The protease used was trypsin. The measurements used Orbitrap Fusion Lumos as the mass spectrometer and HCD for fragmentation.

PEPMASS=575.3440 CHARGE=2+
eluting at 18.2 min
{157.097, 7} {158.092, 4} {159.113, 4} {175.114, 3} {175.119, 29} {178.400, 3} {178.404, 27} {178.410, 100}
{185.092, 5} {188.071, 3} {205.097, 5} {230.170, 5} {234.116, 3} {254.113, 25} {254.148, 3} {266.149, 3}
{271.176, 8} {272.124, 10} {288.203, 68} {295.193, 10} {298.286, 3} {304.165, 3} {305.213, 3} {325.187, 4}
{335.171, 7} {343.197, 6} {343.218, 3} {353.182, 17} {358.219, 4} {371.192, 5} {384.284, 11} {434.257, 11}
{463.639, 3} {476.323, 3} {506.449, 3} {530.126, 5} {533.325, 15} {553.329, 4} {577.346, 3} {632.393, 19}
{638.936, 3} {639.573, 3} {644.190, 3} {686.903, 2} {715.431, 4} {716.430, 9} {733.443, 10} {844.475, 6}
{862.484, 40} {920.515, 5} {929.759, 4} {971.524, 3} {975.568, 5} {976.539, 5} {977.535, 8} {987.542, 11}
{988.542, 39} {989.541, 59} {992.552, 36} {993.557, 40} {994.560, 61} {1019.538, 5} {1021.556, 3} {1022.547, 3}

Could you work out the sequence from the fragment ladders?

With m/z 575.3440 and charge 2+, the precursor has a neutral mass of 1148.673 Da.

y ions in order from the C-terminus, measured from water plus a proton (19.018):
y1 175.119: +156.101 = R
y2 288.203: +113.084 = L/I
y ion 716.430: +428.227 = a gap of unknown composition
From the last y ion up to MH+: 433.25 = E with the terminal +304.21

b series, N-terminal end first, starting from the mass of a proton (1.007):
b1 434.257: +433.250 = E with the terminal +304.21
b2 533.325: +99.068 = V
b3 632.393: +99.068 = V
b4 733.443: +101.050 = T
b5 862.484: +129.041 = E
b6 975.568: +113.084 = L/I
MH+ - H2O - last b ion: 156.10 = R

The matched peptide is [TMTpro]-EVVTEIR, calculated mass 1148.673 Da. Note that the steps do not separate L from I.

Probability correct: 95%
Identified fragments:
  175.119 y1
  288.203 y2
  716.430 y6
  434.257 b1
  533.325 b2
  632.393 b3
  733.443 b4
  862.484 b5
  975.568 b6
  158.092 y1-NH3
  271.176 y2-NH3
  715.431 b4-H2O
  844.475 b5-H2O
  305.213 cleaved tag